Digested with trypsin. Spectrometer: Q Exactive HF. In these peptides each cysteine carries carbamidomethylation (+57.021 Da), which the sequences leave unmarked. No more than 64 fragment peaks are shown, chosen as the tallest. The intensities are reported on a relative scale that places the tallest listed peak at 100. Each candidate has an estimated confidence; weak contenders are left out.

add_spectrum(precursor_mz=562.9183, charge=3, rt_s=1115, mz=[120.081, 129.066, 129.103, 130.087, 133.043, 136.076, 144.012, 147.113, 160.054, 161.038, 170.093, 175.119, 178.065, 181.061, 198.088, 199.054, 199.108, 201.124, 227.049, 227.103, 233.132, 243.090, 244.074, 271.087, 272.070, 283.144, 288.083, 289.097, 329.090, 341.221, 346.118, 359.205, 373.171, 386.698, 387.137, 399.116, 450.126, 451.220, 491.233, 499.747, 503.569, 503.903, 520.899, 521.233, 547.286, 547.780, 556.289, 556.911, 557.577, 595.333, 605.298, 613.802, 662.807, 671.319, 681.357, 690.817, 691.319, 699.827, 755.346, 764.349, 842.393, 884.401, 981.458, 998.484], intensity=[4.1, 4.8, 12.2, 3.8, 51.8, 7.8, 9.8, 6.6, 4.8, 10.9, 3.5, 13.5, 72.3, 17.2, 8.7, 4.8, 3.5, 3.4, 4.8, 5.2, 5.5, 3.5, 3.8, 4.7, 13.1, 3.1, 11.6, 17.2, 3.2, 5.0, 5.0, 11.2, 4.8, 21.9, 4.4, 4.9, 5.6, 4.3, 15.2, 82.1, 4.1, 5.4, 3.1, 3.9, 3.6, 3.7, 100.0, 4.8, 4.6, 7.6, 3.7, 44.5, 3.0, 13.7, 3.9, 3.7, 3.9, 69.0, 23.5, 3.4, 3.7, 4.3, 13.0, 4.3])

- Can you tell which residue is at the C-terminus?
  Arginine (R)

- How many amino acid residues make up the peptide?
  Residue count: 14.

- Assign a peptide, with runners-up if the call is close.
  #1 CQGN[Deamidated]DLPECPRPSR (confident)

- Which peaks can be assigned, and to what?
  133.043 → a1
175.119 → y1
199.108 → int PE-CO
227.103 → int PE
271.087 → b2-H2O
272.070 → b2-NH3
288.083 → int GN[Deamidated]D
289.097 → b2
329.090 → b3-NH3
346.118 → b3
359.205 → y3
386.698 → y6++
451.220 → y7++
491.233 → y8-NH3++
499.747 → y8++
547.286 → y9-H2O++
547.780 → y9-NH3++
556.289 → y9++
556.911 → precursor-H2O+++
595.333 → y5-NH3
613.802 → y10++
662.807 → y11-NH3++
671.319 → y11++
690.817 → y12-H2O++
691.319 → y12-NH3++
699.827 → y12++
755.346 → y13-NH3++
884.401 → y7-NH3
981.458 → y8-NH3
998.484 → y8

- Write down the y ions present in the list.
  y1, y3, y6, y7, y8, y9, y10, y11 and y12.